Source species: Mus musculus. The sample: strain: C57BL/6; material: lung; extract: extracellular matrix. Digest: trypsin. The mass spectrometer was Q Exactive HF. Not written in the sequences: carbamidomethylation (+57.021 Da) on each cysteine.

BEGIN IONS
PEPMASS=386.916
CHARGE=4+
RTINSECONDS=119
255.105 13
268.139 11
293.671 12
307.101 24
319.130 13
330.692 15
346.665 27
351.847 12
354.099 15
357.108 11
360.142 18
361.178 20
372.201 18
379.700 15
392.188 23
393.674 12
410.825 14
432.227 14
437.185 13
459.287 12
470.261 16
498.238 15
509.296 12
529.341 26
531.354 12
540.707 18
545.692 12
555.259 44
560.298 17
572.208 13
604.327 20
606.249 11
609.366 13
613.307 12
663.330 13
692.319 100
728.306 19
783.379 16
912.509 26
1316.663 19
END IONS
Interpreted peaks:
  346.665 y6^2+
  361.178 y3
  498.238 y4
  555.259 y5
  692.319 y6
Candidates:
1. LQGSCFCHGHADR	0.90
Modified residues: only the fixed ones
Calculated mass: 1543.6409 Da
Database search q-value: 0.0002
Observed mass: 1543.635 Da